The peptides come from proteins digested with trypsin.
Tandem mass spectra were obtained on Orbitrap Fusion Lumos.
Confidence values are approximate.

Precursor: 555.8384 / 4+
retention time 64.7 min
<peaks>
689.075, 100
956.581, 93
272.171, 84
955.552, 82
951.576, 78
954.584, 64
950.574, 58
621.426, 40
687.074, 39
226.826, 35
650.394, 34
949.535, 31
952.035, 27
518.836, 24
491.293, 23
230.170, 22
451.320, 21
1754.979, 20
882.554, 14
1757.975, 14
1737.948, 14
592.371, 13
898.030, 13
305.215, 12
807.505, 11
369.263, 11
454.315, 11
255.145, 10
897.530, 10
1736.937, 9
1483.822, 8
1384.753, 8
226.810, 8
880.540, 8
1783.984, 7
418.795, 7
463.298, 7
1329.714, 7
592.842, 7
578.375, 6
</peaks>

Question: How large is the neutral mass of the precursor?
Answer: By the relation M = (m/z − 1.00728) × 4, M is 2219.324 Da.

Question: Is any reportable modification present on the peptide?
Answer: Yes, the following: a TMTpro tag on the N-terminus, a TMTpro tag on K1 and a TMTpro tag on K8.

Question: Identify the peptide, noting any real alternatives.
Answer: [TMTpro]-K[TMTpro]VAEFFGK[TMTpro]EPR
Confidence in the match: 0.99
Lower-ranked matches: n/a

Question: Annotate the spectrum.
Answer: 255.145 y_2-17; 272.171 y_2; 305.215 cleaved tag; 369.263 b_1^2; 418.795 b_2^2; 454.315 b_3^2; 518.836 b_4^2; 592.371 b_5^2; 592.842 y_7^2; 650.394 b_9^3; 1384.753 y_9; 1483.822 y_10

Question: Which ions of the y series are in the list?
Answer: y2, y7, y9 and y10.